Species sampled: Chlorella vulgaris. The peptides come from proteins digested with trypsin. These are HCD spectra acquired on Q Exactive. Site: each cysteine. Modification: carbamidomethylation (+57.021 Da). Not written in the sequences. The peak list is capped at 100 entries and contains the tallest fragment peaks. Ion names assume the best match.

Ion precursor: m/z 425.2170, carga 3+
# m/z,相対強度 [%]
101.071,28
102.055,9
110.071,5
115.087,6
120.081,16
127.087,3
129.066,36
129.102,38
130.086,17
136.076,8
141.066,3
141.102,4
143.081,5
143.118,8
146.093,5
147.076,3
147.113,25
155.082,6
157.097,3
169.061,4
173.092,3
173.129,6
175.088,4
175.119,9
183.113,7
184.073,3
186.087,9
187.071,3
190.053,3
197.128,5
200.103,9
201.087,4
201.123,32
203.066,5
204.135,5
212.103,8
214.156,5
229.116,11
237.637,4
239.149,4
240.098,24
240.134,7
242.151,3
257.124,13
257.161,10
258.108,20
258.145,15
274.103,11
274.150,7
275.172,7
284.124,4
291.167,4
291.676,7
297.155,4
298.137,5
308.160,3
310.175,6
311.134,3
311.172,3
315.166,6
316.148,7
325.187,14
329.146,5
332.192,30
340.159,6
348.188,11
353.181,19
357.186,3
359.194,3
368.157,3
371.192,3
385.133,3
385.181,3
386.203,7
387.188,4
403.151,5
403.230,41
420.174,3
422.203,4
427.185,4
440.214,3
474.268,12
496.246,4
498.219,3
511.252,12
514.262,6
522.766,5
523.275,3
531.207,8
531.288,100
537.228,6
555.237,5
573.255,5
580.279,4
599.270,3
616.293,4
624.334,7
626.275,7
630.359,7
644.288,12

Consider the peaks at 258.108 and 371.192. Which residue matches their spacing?
The interval measures 113.084 and matches leucine or isoleucine (L/I), residue mass 113.084.

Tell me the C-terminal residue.
Lysine (K)

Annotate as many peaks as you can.
531.288 [y6] | 403.230 [y4] | 129.102 [y1-H2O] | 129.066 [int(GA)] | 201.123 [int(IS)] | 332.192 [y3] | 101.071 [immonium Q] | 147.113 [y1] | 240.098 [b2-H2O] | 258.108 [b2] | 353.181 [b3-H2O] | 130.086 [y1-NH3] | 258.145 [y2-NH3] | 257.124 [int(AGQ)] | 644.288 [b6] | 474.268 [y5] | 274.103 [int(SDA)] | 257.161 [y2-H2O] | 200.103 [int(GAA)] | 102.055 [a1] | 186.087 [int(GQ)] | 275.172 [y2] | 386.203 [y4-NH3] | 183.113 [int(IS-H2O)] | 316.148 [int(ISD)] | 626.275 [b6-H2O] | 630.359 [y7] | 514.262 [y6-NH3] | 315.166 [y3-NH3] | 173.129 [int(IS-CO)] | 115.087 [int(AA-CO)] | 298.137 [int(ISD-H2O)] | 573.255 [b5] | 203.066 [int(SD)] | 214.156 [int(QI-CO)] | 143.081 [int(AA)] | 555.237 [b5-H2O] | 387.188 [int(ISDA)] | 616.293 [a6] | 237.637 [y5++] | 440.214 [b4-H2O] | 157.097 [int(VG)] | 371.192 [b3] | 187.071 [int(DA)] | 242.151 [int(QI)]

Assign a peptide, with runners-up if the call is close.
EQISDAVGAAGQK
Reliability: 99%

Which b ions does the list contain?
b2, b3, b5 and b6.

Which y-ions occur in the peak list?
y1, y2, y3, y4, y5, y6 and y7.